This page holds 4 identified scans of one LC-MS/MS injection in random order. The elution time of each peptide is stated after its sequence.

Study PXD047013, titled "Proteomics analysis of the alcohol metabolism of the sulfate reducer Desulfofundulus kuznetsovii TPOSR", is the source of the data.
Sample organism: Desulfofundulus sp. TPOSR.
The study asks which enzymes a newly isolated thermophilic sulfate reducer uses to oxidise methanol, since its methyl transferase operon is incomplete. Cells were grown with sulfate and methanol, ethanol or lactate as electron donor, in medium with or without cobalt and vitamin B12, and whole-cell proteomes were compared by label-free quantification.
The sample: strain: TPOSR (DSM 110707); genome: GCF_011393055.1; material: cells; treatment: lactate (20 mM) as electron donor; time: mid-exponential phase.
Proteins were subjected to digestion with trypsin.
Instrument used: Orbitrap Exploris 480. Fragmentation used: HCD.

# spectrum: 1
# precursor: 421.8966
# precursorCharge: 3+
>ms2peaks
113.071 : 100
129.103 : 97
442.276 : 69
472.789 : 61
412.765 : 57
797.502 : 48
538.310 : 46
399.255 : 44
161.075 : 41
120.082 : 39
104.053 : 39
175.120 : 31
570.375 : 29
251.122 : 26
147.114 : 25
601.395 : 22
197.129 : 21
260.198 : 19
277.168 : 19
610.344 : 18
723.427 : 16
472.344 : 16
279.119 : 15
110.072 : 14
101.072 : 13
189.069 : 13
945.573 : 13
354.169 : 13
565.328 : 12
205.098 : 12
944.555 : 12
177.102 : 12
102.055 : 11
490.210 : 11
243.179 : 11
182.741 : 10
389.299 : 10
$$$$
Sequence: GMMFGGIKPGLR
ID confidence: 99%
Lower-ranked matches: none in contention
Marked peaks:
y1+ +R: 175.12
y4+ +PGL: 442.28
y5+ +K: 570.38
y8+ +GGI: 797.50
y8++: 399.26
y9++ +F: 472.79
y10++ +M: 538.31
b2+ +GM: 189.07
a2+: 161.08
internal FG-CO: 177.10
internal FG: 205.10
internal MF-CO: 251.12
internal MF: 279.12
Imm-M: 104.05
Imm-F: 120.08
Recorded at 26.3 min

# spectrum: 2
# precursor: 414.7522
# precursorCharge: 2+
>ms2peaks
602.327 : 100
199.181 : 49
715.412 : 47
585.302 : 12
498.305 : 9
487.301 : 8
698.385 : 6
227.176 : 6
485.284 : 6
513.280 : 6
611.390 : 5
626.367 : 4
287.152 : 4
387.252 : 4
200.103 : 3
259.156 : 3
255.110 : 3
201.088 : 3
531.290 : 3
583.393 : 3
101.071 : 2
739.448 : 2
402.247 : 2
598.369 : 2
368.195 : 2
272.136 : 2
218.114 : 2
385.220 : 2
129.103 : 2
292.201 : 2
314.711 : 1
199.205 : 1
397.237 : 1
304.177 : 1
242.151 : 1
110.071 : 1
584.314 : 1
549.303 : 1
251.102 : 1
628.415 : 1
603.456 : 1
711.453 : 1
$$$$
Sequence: LIDRIQA
ID confidence: 99%
Lower-ranked matches: none in contention
Marked peaks:
y2+ +QA: 218.11
y4+ +RI: 487.30
y5+ +D: 602.33
y6+ +I: 715.41
b2+ +LI: 227.18
b4+ +DR: 498.31
b5+ +I: 611.39
b6+ +Q: 739.45
y2-H2O+: 200.10
y2-NH3+: 201.09
y5-H2O+: 584.31
y5-NH3+: 585.30
y6-NH3+: 698.39
a2+: 199.18
a5+: 583.39
a6+: 711.45
internal IQ: 242.15
internal DR: 272.14
internal IDR: 385.22
internal DRIQ: 513.28
Imm-Q: 101.07
Recorded at 17.8 min

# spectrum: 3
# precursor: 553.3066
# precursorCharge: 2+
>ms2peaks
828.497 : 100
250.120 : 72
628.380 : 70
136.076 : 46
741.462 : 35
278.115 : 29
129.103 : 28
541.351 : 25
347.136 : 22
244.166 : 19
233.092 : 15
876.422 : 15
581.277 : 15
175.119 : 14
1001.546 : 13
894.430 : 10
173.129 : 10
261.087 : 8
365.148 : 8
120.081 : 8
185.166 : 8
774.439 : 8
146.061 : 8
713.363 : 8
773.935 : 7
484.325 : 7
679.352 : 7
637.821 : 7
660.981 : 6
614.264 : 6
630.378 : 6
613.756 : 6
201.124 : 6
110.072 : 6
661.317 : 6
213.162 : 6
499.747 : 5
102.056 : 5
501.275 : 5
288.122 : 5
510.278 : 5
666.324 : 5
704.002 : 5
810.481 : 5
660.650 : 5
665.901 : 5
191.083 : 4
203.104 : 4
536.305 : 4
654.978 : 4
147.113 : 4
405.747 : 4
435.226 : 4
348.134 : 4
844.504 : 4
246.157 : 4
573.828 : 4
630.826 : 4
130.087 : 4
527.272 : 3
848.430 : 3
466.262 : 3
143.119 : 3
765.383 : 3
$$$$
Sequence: NYSLSGPVLR
ID confidence: 99%
Lower-ranked matches: none in contention
Marked peaks:
y1+ +R: 175.12
y4+ +PVL: 484.33
y5+ +G: 541.35
y6+ +S: 628.38
y7+ +L: 741.46
y8+ +S: 828.50
b2+ +NY: 278.12
b3+ +S: 365.15
y8-H2O+: 810.48
y8-H2O++: 405.75
b2-NH3+: 261.09
b3-H2O+: 347.14
a2+: 250.12
internal SL-CO: 173.13
internal VL-CO: 185.17
internal SL: 201.12
internal VL: 213.16
Imm-Y: 136.08
Recorded at 24.4 min

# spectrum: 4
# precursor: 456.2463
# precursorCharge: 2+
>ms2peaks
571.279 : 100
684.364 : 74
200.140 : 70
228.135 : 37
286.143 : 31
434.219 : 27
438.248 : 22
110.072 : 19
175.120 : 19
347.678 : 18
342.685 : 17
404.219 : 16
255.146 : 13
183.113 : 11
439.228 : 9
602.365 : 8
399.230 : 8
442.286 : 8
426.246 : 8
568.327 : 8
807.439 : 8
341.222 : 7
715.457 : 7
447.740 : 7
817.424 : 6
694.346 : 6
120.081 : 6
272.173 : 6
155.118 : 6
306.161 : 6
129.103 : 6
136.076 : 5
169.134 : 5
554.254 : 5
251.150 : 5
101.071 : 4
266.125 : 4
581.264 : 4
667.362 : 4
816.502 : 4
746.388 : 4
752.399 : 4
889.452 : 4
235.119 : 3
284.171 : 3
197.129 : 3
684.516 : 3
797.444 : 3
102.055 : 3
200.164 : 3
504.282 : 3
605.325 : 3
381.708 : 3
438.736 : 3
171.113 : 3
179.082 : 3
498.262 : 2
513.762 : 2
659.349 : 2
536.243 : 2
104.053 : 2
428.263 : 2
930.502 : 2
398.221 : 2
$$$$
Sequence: NLIHQMR
ID confidence: 90%
Lower-ranked matches: none in contention
Marked peaks:
y1+ +R: 175.12
y2+ +M: 306.16
y3+ +Q: 434.22
y4+ +H: 571.28
y4++: 286.14
y5+ +I: 684.36
y5++: 342.69
y6+ +L: 797.44
y6++: 399.23
b2+ +NL: 228.14
b3+ +I: 341.22
y4-NH3+: 554.25
a2+: 200.14
p-NH3++: 447.74
internal IH: 251.15
internal HQ: 266.13
Imm-Q: 101.07
Imm-M: 104.05
Imm-H: 110.07
Recorded at 22.8 min